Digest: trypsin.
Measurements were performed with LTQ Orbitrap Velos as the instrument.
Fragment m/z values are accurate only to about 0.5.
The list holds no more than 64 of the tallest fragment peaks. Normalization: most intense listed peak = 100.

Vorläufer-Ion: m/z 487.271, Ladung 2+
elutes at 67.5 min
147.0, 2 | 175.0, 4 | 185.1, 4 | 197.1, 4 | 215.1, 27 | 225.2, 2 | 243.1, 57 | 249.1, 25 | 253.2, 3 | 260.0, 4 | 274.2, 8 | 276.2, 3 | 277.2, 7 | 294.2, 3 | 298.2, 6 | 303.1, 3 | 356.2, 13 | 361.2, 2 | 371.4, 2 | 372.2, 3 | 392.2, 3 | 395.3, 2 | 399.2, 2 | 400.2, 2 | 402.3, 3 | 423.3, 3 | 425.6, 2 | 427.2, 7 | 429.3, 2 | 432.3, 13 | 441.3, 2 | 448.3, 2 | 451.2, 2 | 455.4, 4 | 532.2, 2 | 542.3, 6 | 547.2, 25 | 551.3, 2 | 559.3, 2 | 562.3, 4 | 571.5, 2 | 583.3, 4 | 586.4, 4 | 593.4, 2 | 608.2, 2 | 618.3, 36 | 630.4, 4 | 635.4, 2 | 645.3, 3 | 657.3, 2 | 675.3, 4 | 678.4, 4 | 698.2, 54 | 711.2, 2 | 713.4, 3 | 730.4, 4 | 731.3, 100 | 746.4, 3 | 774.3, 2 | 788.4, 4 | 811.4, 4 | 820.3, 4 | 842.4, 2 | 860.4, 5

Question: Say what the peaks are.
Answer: y1 175.0, a2 215.1, b2-H2O 225.2, b2 243.1, y2 274.2, b3 356.2, b4 427.2, y4 432.3, b5 542.3, y5 547.2, y6 618.3, y7-H2O 713.4, y7 731.3, y8-H2O 842.4, y8 860.4

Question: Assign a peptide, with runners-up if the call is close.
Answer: IELADGTVR (confident, 99%)

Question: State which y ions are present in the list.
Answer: y1, y2, y4, y5, y6, y7 and y8.

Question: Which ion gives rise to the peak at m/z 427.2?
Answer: mz=427.2; ion=b4; description=the first 4 residues (IELA), charge 1+

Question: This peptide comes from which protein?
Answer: Vacuolar proton pump subunit B (CGC20_12865, A0A3Q8IE37), residues 63 to 71.

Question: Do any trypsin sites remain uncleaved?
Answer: No missed cleavages.